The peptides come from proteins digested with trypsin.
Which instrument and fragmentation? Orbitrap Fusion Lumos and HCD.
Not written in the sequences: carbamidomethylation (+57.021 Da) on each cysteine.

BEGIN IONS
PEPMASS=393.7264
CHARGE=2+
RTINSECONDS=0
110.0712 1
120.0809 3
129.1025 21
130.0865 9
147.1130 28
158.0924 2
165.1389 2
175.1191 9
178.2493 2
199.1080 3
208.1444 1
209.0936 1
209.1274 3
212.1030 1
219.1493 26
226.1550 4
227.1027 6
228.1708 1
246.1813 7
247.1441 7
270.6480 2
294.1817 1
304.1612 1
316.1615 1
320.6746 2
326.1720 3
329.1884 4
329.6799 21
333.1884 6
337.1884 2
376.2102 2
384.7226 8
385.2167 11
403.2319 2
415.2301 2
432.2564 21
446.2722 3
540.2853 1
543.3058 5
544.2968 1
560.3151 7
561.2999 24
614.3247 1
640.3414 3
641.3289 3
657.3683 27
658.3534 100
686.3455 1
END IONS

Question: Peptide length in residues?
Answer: Its length is 7 residues.

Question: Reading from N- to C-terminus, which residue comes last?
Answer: R = arginine.

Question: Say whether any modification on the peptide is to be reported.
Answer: No, there is none to report.

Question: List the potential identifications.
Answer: KPEVGTR
Confidence: near certain

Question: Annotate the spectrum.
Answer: 158.0924 (y1-NH3); 175.1191 (y1); 199.1080 (internal PE-CO); 208.1444 (b2-H2O); 209.0936 (internal PE-H2O); 209.1274 (b2-NH3); 226.1550 (b2); 227.1027 (internal PE); 247.1441 (b5-H2O^2); 316.1615 (y3-NH3); 320.6746 (y6-H2O^2); 326.1720 (internal PEV); 329.6799 (y6^2); 333.1884 (y3); 337.1884 (b3-H2O); 384.7226 (p-H2O^2); 385.2167 (p-NH3^2); 415.2301 (y4-NH3); 432.2564 (y4); 561.2999 (y5); 640.3414 (y6-H2O); 641.3289 (y6-NH3); 658.3534 (y6)

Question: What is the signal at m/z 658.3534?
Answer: The peak at m/z 658.3534 comes from y6, that is, the last 6 residues (PEVGTR), charge 1+.